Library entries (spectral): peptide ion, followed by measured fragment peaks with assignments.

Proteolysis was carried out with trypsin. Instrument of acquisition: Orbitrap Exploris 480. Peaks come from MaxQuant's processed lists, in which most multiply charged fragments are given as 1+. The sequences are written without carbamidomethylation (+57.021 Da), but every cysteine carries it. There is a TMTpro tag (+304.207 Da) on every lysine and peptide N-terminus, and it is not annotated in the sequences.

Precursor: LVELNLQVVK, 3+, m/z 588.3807
113.128 2
120.800 2
147.076 6
171.149 4
183.112 5
183.823 3
200.139 9 internal LN-28
204.513 2
227.077 23
227.087 3
228.134 16 internal LN
230.169 7
232.176 3
242.149 7 internal LQ
250.122 3
296.196 3
305.214 3 whole tag
321.209 8
323.224 4
351.819 3
366.460 2
380.251 6
390.302 3 a1
411.849 2
418.297 24 b1
446.200 4
451.319 59 y1
475.319 6
517.366 35 b2
550.387 63 y2
573.061 3
618.412 4 a3
646.408 100 b3
649.454 28 y3
759.491 46 b4
777.510 3 y4
873.534 68 b5
986.617 26 b6
1309.589 3
How sure: 0.99

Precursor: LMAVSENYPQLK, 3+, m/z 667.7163
110.071 6
115.086 12
120.080 12
136.075 67 Y immonium
175.118 6
189.087 6 internal SE-28
198.123 7 internal PQ-28
217.081 14 internal SE
226.082 6
226.118 35 internal PQ
227.084 11
230.170 15
305.214 12 whole tag
310.690 6
331.124 12 internal SEN
418.297 29 b1
451.318 72 y1
549.337 28 b2
564.403 68 y2
620.374 88 b3
674.450 12 y3-18
675.436 12 y3-17
692.459 16 y3
719.443 65 b4
754.476 6
772.486 12 y4-17
788.465 18 b5-18
789.512 100 y4
806.473 27 b5
917.504 11 b6-18
935.517 21 b6
996.650 10
1021.565 7 a7
1049.558 38 b7
1178.648 16
1212.621 13 b8
1639.921 14
1722.951 17
1847.080 6
2001.208 12
How sure: 0.99